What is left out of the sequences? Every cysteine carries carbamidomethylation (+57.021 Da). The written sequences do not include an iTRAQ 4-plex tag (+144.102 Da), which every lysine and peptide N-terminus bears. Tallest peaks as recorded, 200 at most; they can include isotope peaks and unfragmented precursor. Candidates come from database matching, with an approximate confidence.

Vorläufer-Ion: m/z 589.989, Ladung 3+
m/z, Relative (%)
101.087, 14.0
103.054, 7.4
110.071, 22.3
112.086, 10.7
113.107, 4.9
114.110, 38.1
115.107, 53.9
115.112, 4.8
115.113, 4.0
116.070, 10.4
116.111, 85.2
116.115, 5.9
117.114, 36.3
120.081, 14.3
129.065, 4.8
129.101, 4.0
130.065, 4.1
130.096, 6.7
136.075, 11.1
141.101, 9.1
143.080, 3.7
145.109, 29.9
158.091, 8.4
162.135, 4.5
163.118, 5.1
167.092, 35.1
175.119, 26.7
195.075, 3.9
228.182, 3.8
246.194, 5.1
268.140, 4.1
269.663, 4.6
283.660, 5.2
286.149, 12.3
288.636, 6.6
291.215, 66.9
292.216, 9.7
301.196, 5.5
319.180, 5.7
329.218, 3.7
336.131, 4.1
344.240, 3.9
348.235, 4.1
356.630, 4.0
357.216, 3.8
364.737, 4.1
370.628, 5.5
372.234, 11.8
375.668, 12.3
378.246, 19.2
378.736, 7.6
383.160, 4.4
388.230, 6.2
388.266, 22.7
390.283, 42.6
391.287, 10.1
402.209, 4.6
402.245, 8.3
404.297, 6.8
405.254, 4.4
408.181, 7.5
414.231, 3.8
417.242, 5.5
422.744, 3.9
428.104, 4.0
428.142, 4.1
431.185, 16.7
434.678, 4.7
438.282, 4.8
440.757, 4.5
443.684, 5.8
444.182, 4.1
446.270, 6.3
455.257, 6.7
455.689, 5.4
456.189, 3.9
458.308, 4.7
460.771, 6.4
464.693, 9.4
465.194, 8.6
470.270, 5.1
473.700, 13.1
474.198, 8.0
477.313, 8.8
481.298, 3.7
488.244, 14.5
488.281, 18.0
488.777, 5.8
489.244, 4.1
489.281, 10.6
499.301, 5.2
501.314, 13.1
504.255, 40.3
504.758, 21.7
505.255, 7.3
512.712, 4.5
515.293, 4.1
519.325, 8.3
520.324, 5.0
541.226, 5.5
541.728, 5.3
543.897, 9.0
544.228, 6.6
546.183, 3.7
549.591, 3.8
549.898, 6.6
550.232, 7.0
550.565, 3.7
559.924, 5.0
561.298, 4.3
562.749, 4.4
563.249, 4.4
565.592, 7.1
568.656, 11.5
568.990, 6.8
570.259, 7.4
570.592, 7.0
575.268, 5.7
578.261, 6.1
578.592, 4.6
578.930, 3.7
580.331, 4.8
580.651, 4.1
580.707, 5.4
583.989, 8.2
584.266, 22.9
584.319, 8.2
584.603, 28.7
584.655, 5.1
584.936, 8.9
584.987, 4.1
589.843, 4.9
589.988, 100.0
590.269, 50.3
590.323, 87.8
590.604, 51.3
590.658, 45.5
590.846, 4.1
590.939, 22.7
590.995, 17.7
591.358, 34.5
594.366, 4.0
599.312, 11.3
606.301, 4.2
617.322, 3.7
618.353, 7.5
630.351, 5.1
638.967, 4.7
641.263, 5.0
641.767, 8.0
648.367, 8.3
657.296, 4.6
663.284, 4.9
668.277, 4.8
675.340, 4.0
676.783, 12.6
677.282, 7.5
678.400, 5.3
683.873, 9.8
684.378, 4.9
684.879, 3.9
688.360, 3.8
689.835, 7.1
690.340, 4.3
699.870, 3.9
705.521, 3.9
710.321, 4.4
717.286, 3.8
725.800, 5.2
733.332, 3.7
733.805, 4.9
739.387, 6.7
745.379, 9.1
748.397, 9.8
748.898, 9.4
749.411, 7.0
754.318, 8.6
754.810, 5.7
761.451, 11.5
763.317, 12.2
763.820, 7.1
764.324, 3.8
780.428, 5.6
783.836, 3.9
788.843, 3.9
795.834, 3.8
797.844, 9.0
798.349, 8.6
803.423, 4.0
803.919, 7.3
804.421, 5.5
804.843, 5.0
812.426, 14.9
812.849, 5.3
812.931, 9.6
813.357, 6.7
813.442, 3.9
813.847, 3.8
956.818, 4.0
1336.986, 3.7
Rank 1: QEMSKDLEEVK
Match probability: 99%
Mods: only the fixed ones; Elemental formula: C67[13C]9H130N17[15N]3O25S; Share of listed intensity explained: 40%; Bond coverage: 8 of 10; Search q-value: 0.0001; Protein: Apolipoprotein A-I (APOA1, P02647); Protein's organism: Homo sapiens; Order not fixed by the main ion series: S4-D6
Fragment assignments:
291.215  y1
390.283  y2
519.325  y3
648.367  y4
761.451  y5
618.353  y8^2+
683.873  y9^2+
748.397  y10^2+
402.209  b2
504.255  b6^2+
689.835  b9^2+
501.314  y3-H2O
630.351  y4-H2O
583.989  precursor-H2O^3+
589.988  precursor^3+
606.301  internal-MSKD
145.109  whole tag
114.110  reporter
115.107  reporter
115.112  reporter
115.113  reporter
116.111  reporter
116.115  reporter
117.114  reporter
292.216  y1 M+1
391.287  y2 M+1
504.758  b6^2+ M+1
505.255  b6^2+ M+2
520.324  y3 M+1
584.319  precursor-H2O^3+ M+1
584.655  precursor-H2O^3+ M+2
584.987  precursor-H2O^3+ M+3
590.323  precursor^3+ M+1
590.658  precursor^3+ M+2
590.995  precursor^3+ M+3
684.378  y9^2+ M+1
684.879  y9^2+ M+2
690.340  b9^2+ M+1
748.898  y10^2+ M+1

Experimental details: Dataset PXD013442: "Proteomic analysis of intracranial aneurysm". Source species: Homo sapiens. Sample conditions: material: brain vessel tissue; groups in itraq mix: control and three intracranial aneurysm subgroups (pooled). Proteins were subjected to digestion with trypsin. The measurements used LTQ Orbitrap as the mass spectrometer and HCD for fragmentation.